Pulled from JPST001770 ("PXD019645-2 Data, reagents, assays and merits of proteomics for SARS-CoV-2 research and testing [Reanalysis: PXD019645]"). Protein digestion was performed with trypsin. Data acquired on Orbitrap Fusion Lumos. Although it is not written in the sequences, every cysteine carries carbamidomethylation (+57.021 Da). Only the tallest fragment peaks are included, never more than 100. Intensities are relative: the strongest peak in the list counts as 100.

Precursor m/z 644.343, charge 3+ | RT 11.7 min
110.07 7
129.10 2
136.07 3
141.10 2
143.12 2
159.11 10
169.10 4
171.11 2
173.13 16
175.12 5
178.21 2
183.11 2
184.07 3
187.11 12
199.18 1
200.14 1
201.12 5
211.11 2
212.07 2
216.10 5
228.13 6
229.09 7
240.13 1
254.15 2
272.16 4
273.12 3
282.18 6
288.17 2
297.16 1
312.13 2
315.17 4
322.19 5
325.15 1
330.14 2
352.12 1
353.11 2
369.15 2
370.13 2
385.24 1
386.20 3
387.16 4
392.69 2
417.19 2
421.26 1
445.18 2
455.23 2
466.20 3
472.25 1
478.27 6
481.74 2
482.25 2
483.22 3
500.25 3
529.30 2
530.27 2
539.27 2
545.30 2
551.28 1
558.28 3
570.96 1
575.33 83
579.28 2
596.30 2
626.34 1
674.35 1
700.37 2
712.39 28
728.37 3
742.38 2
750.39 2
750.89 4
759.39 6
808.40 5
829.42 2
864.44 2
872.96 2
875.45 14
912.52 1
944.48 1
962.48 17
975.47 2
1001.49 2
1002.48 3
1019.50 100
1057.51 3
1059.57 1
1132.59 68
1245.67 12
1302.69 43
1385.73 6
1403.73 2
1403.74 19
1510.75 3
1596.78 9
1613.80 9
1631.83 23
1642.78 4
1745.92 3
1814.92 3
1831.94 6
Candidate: VSINNTGLLGSYHPGVFR (secure)
Modifications: none | Elemental formula: C87H135N25O25 | Theoretical neutral mass: 1930.0061 Da | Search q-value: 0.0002 | Residues the ladder does not order: none
What each peak is: 110.07 immonium H, 136.07 immonium Y, 143.12 internal GL-CO, 159.11 a2+, 169.10 b2-H2O+, 171.11 internal GL, 173.13 internal SI-CO, 175.12 y1+, 183.11 internal SI-H2O, 187.11 b2+, 200.14 internal IN-CO, 201.12 internal SI, 216.10 internal NT, 228.13 internal IN, 229.09 internal NN, 254.15 internal PGV, 272.16 internal TGL, 273.12 internal NTG, 282.18 b3-H2O+, 288.17 y5++, 297.16 internal SIN-H2O, 315.17 internal SIN, 322.19 y2+, 330.14 internal NNT, 385.24 internal TGLL, 386.20 internal NTGL, 387.16 internal NNTG, 421.26 y3+, 445.18 internal GSYH, 478.27 y4+, 481.74 y8++, 482.25 y8++ 13C, 558.28 y10-NH3++, 575.33 y5+, 712.39 y6+, 750.39 y14-H2O++, 750.89 y14-NH3++, 759.39 y14++, 864.44 y16-NH3++, 872.96 y16++, 875.45 y7+, 912.52 b9+, 944.48 y8-H2O+, 962.48 y8+, 1001.49 y9-H2O+, 1002.48 y9-NH3+, 1019.50 y9+, 1132.59 y10+, 1245.67 y11+, 1302.69 y12+, 1385.73 y13-H2O+, 1403.74 y13+, 1510.75 b15+, 1613.80 y15-H2O+, 1631.83 y15+, 1814.92 y17-NH3+, 1831.94 y17+